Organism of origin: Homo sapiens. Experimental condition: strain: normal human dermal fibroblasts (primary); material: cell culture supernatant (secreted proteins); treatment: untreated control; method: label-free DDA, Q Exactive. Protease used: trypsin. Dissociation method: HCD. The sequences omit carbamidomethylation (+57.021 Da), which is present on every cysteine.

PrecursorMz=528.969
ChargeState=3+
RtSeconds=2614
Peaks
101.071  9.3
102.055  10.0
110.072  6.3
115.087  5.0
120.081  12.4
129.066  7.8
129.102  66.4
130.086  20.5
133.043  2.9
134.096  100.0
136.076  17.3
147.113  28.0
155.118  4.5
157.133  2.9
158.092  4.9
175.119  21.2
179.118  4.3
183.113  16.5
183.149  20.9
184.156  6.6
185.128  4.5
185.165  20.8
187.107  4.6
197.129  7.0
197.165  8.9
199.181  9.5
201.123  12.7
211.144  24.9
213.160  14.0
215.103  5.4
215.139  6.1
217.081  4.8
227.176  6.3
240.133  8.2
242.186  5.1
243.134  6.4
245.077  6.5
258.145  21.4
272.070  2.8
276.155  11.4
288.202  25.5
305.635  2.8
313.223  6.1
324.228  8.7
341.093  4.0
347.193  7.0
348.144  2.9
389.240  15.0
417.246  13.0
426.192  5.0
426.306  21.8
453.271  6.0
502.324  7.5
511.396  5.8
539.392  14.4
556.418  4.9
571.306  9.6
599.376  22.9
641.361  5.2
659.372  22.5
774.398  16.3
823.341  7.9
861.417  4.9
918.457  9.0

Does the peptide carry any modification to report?
Yes. On the peptide: deamidation on N9.

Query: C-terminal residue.
Residue: arginine (R).

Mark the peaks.
175.119 is y(1)+ +R, 288.202 is y(2)+ +I, 417.246 is y(3)+ +E, 659.372 is y(5)+ +EI, 774.398 is y(6)+ +N(deam), 918.457 is y(8)+ +GS, 313.223 is b(3)+ +KAL, 426.306 is b(4)+ +L, 539.392 is b(5)+ +L, 158.092 is y(1)-NH3+, 641.361 is y(5)-H2O+, 183.113 is b(2)-NH3+, 511.396 is a(5)+, 101.071 is immonium Q, 102.055 is immonium E

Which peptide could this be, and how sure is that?
KALLLQGSN(deam)EIEIR, 99%

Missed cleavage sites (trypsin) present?
1 skipped, after K1.